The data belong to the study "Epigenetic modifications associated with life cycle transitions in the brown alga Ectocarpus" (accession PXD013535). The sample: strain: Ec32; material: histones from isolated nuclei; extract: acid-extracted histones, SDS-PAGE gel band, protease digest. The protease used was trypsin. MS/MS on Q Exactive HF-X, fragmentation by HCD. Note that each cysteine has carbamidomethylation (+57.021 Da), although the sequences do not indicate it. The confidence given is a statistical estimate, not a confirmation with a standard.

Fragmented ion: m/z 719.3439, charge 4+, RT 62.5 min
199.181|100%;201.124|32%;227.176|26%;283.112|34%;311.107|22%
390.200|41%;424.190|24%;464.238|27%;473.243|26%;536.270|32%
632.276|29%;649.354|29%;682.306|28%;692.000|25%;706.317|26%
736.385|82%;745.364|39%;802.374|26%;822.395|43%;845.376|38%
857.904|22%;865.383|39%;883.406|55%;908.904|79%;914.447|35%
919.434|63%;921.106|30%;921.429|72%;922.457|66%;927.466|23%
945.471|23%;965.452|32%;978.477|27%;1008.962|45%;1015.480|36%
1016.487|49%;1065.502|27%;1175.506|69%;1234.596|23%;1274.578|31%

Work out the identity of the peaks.
199.18: a2 | 227.18: b2 | 390.20: y4 | 464.24: b8-H2O++ | 473.24: b8++ | 682.31: y6 | 706.32: y12++ | 745.36: b6 | 845.38: y7 | 865.38: y16++ | 883.41: y24+++ | 908.90: y17++ | 921.11: y25+++ | 921.43: b17-H2O++ | 927.47: b8-H2O | 945.47: b8 | 965.45: y18++ | 1008.96: y19++ | 1015.48: y9 | 1065.50: y20++ | 1175.51: y10 | 1274.58: y11

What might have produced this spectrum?
- LLDEHHLSISGGGFHVCGLYYEGGEK (confidence 99%)
Further peaks fit a co-eluting peptide: VTLEGKDTGDFAWSLSNTSK, 3+, precursor 719.36. Ions: 201.12: b2 | 536.27: y5 | 649.35: y6 | 736.39: y7 | 1016.49: b10 | 1234.60: b12